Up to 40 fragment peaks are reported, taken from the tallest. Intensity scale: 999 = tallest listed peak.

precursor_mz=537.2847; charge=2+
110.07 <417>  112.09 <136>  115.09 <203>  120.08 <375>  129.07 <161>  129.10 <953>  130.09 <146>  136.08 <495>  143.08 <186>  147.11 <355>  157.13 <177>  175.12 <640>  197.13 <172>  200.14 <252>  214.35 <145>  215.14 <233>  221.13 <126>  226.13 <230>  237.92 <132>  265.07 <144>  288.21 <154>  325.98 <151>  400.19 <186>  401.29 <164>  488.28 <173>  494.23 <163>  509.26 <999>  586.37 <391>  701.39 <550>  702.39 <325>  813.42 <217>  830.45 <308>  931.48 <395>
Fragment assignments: 175.12 y1 | 288.21 y2 | 401.29 y3 | 586.37 y5 | 701.39 y6 | 830.45 y7 | 931.48 y8 | 143.08 b2 | 813.42 y7-NH3 | 115.09 a2 | 112.09 imm R-NH3
Candidate sequences:
#1 AATEDGQLLR, near certain, 99%
Modified residues: none | Calculated mass: 1072.5513 Da | Error: +3.3 ppm | Explained intensity: 34% | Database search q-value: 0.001 | Observed mass: 1072.555 Da

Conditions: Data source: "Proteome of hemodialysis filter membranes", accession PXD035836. The biological source of the sample is Homo sapiens. Recorded for this sample: material: hemodialysis membrane eluate; clinical group: end stage renal disease; treatment: hemodialysis; extract: chaotropic buffer elution; time: day 9; method: Orbitrap Exploris 480 with FAIMS. The sample was digested using trypsin. Fragmentation method: HCD.